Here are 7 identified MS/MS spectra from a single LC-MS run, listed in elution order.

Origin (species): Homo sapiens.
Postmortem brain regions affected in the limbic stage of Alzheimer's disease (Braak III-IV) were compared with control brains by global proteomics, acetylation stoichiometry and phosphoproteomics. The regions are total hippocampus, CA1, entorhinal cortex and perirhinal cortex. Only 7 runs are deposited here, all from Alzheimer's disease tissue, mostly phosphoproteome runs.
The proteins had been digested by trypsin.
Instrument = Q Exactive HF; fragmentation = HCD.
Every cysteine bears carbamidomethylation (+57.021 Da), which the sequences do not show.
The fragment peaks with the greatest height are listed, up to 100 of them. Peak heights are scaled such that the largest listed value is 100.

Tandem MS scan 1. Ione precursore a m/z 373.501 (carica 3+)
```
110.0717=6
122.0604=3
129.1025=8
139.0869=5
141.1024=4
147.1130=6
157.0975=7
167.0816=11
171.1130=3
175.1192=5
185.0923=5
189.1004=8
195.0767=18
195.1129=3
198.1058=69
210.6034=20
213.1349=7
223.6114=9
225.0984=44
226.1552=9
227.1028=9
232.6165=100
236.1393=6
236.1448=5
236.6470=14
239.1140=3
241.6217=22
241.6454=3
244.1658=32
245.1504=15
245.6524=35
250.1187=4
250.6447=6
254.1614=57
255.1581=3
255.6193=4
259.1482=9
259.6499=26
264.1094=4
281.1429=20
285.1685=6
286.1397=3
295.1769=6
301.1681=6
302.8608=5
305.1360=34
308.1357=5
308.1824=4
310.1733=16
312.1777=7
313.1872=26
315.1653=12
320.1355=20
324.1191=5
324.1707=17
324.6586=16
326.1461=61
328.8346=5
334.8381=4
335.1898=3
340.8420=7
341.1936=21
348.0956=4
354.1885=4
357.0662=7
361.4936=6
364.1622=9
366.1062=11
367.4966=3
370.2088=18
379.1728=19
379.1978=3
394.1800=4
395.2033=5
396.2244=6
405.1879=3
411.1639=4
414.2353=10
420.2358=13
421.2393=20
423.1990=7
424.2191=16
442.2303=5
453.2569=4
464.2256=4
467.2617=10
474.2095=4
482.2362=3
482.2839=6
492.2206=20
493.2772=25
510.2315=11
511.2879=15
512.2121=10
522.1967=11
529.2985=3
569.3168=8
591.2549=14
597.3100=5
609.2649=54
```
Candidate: SHTPSPTS[Phospho]PK [confident]
Molecular formula: C44H72N13O19P | Calculated monoisotopic mass: 1117.4805 Da | Precursor neutral mass: 1117.481 Da
Peak identities: 326.1461 b3, 609.2649 y5, 225.0984 b2, 305.1360 y5++, 244.1658 y2, 313.1872 y3-H3PO4, 492.2206 b5-H2O, 511.2879 y5-H3PO4, 591.2549 y5-H2O, 510.2315 b5, 366.1062 int(PTS[Phospho]), 512.2121 y4, 414.2353 y4-H3PO4, 226.1552 y2-H2O, 129.1025 y1-H2O, 340.8420 precursor-H3PO4+++, 423.1990 b4, 157.0975 y3-H3PO4++, 110.0717 immonium H, 147.1130 y1, 395.2033 a4, 308.1357 b3-H2O, 411.1639 y3, 255.6193 b5++, 348.0956 int(PTS[Phospho]-H2O), 286.1397 int(TPS), 367.4966 precursor-H2O+++, 482.2362 a5, 405.1879 b4-H2O

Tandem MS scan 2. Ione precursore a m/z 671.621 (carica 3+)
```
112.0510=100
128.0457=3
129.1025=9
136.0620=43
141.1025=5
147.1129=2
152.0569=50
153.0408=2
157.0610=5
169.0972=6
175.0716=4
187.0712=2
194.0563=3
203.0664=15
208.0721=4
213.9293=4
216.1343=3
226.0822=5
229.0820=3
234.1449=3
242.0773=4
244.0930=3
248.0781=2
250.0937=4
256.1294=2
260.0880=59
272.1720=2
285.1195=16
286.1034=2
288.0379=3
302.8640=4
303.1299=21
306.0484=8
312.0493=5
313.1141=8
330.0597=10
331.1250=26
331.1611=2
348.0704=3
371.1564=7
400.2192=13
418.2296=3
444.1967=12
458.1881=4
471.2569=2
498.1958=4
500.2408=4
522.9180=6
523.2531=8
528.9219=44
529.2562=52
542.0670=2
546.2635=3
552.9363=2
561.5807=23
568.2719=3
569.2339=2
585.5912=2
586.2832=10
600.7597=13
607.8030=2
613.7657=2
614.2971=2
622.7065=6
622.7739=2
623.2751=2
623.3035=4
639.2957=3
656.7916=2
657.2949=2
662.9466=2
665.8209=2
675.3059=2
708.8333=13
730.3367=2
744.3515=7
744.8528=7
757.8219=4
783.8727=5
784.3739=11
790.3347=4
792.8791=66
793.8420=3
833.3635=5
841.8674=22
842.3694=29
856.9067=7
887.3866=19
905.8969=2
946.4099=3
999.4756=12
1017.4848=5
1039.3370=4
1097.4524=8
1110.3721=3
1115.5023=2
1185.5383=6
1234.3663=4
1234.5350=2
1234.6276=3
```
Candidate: SDGAPASDSKPGSSEAAPS[Phospho]SK [fairly confident]; SDGAPASDSKPGSSEAAPSS[Phospho]K [doubtful]
Molecular formula: C77H126N23O38P | Calculated monoisotopic mass: 2011.8372 Da | Precursor neutral mass: 2011.841 Da
Peak identities (top candidate): 792.8791 y17-H3PO4++, 260.0880 b3, 842.3694 y17++ isotope, 331.1250 b4, 841.8674 y17++, 303.1299 a4, 285.1195 y5++, 203.0664 b2, 400.2192 y4-H3PO4, 708.8333 y15-H3PO4++, 999.4756 y11-H3PO4, 586.2832 int(PASDSK), 129.1025 y1-H2O, 313.1141 b4-H2O, 1097.4524 y11, 744.8528 y16-H3PO4++ isotope, 744.3515 y16-H3PO4++, 371.1564 int(PASD), 856.9067 y19-H3PO4++, 757.8219 y15++, 498.1958 y4, 175.0716 a2, 458.1881 int(PASDS), 500.2408 y11-H3PO4++, 242.0773 b3-H2O, 244.0930 int(DGA), 216.1343 y2-H2O, 234.1449 y2, 623.2751 b14++ isotope, 622.7739 b14++, 657.2949 y13++ isotope, 331.1611 int(DSK), 905.8969 y19++, 569.2339 y5, 613.7657 b14-H2O++, 147.1129 y1, 656.7916 y13++, 607.8030 y13-H3PO4++, 256.1294 int(PAS), 471.2569 y5-H3PO4

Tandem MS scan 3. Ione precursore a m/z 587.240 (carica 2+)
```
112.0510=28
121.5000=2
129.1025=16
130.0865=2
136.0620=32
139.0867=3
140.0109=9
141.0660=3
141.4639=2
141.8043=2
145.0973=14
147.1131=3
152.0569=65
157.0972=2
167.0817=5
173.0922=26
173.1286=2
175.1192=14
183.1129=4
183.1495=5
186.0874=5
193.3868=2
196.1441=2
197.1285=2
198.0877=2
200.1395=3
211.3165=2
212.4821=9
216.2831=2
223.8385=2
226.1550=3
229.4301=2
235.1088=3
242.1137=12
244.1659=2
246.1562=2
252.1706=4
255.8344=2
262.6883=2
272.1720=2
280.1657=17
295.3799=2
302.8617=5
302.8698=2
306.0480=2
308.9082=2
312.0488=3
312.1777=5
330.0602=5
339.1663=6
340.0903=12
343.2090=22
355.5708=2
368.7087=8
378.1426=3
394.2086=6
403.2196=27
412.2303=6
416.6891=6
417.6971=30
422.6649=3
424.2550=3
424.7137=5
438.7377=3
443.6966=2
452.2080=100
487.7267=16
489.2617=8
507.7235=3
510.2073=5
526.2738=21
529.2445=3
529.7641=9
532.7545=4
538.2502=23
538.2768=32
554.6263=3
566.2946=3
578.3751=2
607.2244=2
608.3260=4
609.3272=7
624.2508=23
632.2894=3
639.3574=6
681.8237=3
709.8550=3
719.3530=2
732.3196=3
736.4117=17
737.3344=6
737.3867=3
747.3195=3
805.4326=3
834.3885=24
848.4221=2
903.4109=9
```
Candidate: TAS[Phospho]PINS[Phospho]PAR [confident]
Molecular formula: C42H74N14O21P2 | Calculated monoisotopic mass: 1172.4628 Da | Precursor neutral mass: 1172.465 Da
Peak identities: 452.2080 y8-H3PO4++, 417.6971 y7++, 173.0922 b2, 834.3885 y7, 538.2502 precursor-H3PO4++, 624.2508 y5, 343.2090 y3, 526.2738 y5-H3PO4, 736.4117 y7-H3PO4, 487.7267 y9-H3PO4++, 145.0973 a2, 175.1192 y1, 242.1137 b3-H3PO4, 340.0903 b3, 903.4109 y8-H3PO4, 368.7087 y7-H3PO4++, 737.3344 y6, 339.1663 b4-H3PO4, 412.2303 y4-H3PO4, 639.3574 y6-H3PO4, 510.2073 y4, 378.1426 int(S[Phospho]PI), 566.2946 b6-H3PO4, 246.1562 y2, 607.2244 y5-NH3

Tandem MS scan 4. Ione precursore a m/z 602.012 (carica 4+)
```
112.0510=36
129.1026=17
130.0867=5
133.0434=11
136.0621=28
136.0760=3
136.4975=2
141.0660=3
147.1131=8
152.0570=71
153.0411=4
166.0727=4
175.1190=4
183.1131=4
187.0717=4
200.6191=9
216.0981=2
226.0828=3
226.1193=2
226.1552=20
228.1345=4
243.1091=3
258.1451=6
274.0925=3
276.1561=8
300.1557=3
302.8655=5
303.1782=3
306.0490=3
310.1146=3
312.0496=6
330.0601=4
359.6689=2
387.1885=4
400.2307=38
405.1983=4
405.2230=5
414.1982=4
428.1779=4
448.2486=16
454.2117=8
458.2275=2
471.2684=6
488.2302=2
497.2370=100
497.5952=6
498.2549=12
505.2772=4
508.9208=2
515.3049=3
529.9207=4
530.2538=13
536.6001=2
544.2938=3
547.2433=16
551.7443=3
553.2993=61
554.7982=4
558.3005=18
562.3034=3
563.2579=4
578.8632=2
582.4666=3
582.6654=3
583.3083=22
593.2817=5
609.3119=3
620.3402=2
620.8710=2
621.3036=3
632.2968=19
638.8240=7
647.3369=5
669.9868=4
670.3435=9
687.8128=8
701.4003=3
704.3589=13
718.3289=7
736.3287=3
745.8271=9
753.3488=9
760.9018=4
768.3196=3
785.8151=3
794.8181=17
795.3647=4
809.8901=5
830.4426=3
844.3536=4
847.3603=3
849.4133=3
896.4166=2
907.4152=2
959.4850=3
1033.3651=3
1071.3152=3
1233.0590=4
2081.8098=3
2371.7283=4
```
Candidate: GDHAS[Phospho]LENEKPGTGDVCSAPAGR [fairly confident]
Molecular formula: C93H150N31O40PS | Calculated monoisotopic mass: 2404.0115 Da | Precursor neutral mass: 2404.019 Da
Peak identities: 400.2307 y4, 558.3005 y6, 794.8181 b15++, 133.0434 immonium C(cam), 200.6191 y4++, 745.8271 b15-H3PO4++, 718.3289 y7, 471.2684 y5, 175.1190 y1, 563.2579 b6-H3PO4, 795.3647 b16-H3PO4++, 844.3536 b16++, 303.1782 y3, 310.1146 b3, 785.8151 b15-H2O++, 1033.3651 b9, 458.2275 y14+++, 359.6689 y7++

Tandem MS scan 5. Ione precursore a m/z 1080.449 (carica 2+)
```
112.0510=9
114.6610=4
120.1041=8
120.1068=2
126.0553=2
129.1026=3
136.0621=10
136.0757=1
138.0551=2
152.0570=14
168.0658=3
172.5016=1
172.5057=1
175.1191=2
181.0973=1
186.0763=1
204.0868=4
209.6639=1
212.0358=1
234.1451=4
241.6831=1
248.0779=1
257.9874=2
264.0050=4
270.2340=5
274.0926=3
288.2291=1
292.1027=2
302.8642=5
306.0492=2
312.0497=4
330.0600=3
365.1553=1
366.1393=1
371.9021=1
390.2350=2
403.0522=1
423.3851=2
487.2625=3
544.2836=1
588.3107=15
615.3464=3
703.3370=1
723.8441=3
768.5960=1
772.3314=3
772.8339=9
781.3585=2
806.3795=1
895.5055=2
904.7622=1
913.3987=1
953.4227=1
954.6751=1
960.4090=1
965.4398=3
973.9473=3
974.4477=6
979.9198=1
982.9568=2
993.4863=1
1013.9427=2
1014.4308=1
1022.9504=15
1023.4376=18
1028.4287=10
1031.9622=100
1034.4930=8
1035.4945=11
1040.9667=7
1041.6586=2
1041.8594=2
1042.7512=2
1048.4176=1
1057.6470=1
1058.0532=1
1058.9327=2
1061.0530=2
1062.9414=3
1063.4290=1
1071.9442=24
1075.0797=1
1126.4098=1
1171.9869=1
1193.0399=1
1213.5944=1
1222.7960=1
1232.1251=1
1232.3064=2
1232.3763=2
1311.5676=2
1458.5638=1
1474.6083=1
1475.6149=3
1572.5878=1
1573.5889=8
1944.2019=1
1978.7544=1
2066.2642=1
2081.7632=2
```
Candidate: DSGLEDGRES[Phospho]PSFDTPSQR [fairly confident]
Molecular formula: C84H131N26O39P | Calculated monoisotopic mass: 2158.8804 Da | Precursor neutral mass: 2158.883 Da
Peak identities: 1071.9442 precursor-NH3++, 588.3107 y5, 1028.4287 b10-H3PO4, 1034.4930 y9, 974.4477 y18-H3PO4++ isotope, 487.2625 y4, 772.3314 y13++, 973.9473 y18-H3PO4++, 175.1191 y1, 1572.5878 b14, 703.3370 y6, 1126.4098 b10, 1014.4308 y18-NH3++, 1474.6083 b14-H3PO4

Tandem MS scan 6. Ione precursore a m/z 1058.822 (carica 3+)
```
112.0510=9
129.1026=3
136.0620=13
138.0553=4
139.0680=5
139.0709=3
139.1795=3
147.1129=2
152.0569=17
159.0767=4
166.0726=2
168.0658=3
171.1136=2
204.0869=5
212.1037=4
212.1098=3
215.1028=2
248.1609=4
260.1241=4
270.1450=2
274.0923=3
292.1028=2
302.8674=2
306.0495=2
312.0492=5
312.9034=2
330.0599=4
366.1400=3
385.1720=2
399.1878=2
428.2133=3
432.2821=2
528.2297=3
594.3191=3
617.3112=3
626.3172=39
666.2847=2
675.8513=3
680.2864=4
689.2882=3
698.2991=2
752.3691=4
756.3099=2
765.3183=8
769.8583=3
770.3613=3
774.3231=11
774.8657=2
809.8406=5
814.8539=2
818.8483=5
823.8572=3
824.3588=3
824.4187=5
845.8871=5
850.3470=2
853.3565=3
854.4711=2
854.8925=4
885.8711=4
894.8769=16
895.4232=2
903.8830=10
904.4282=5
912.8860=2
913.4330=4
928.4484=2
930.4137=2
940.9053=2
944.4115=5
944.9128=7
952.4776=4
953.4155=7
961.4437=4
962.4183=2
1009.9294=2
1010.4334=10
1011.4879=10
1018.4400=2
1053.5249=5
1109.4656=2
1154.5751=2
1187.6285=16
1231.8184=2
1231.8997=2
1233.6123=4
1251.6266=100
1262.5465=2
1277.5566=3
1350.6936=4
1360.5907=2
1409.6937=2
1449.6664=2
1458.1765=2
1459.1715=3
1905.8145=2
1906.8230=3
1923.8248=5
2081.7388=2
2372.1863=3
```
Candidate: SATPATDGRAT[Phospho]PATEESTVPTTQSSAM[Oxidation]LATK [confident]
Molecular formula: C126H213N36O55PS | Calculated monoisotopic mass: 3173.4435 Da | Precursor neutral mass: 3173.444 Da
Peak identities: 1251.6266 y12, 626.3172 y12++, 1187.6285 y12-CH4SO, 1011.4879 b11-H3PO4, 903.8830 b18-H2O++, 953.4155 b19-H2O++, 824.4187 y8, 1923.8248 b19, 818.8483 b16++, 1053.5249 y10, 809.8406 b16-H2O++, 1350.6936 y13, 248.1609 y2, 913.4330 b19-H3PO4++, 1233.6123 y12-H2O, 159.0767 b2, 952.4776 y9, 260.1241 b3, 129.1026 y1-H2O, 594.3191 y12-CH4SO++, 1906.8230 b19-NH3, 428.2133 b5, 853.3565 b17-H2O++, 1277.5566 b13, 617.3112 y12-H2O++, 770.3613 b16-H3PO4++ isotope, 769.8583 b16-H3PO4++, 528.2297 int(PATEE), 675.8513 y13++, 1154.5751 y11, 1109.4656 b11, 962.4183 b19++, 1360.5907 b14-H2O, 928.4484 b10, 399.1878 int(PATE), 270.1450 int(ATP), 1458.1765 y28++, 912.8860 b18++, 1905.8145 b19-H2O, 147.1129 y1, 385.1720 int(PATD), 432.2821 y4, 1449.6664 y28-NH3++

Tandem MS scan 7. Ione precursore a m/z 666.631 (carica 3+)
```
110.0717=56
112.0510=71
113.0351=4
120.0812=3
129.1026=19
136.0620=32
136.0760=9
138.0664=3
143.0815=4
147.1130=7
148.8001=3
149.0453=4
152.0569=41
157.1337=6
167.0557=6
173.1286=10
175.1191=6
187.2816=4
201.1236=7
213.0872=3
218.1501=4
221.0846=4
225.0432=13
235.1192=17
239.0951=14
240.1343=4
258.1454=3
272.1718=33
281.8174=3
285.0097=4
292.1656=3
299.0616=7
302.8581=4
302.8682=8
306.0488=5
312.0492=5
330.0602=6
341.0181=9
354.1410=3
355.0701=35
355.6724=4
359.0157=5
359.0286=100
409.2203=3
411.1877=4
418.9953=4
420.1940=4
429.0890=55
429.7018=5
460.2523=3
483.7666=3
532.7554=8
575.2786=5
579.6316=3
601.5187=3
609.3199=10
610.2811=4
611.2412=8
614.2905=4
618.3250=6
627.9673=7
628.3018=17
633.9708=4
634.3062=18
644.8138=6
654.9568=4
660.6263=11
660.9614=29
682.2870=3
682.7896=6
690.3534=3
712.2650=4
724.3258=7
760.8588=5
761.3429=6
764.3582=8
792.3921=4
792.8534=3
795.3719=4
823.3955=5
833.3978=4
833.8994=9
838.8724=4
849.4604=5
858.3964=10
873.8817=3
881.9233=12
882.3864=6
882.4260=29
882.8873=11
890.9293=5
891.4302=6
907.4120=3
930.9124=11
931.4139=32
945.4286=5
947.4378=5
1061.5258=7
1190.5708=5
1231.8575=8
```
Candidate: HPSYRS[Phospho]EPSLEPESFR [fairly confident]; HPS[Phospho]YRSEPSLEPESFR [doubtful]
Molecular formula: C84H125N24O31P | Calculated monoisotopic mass: 1996.8680 Da | Precursor neutral mass: 1996.871 Da
Peak identities (top candidate): 110.0717 immonium H, 660.9614 precursor-NH3+++, 235.1192 b2, 881.9233 y15-H3PO4++, 882.8873 y14++ isotope, 660.6263 precursor-H2O+++, 930.9124 y15++, 136.0760 immonium Y, 764.3582 y6, 1061.5258 y9, 175.1191 y1, 882.3864 y14++, 682.7896 b11++ isotope, 1190.5708 y10, 633.9708 precursor-H3PO4+++, 833.3978 y14-H3PO4++, 838.8724 y13++, 355.6724 b6-H3PO4++, 420.1940 b7-H3PO4++, 120.0812 immonium F, 682.2870 b11++, 409.2203 y3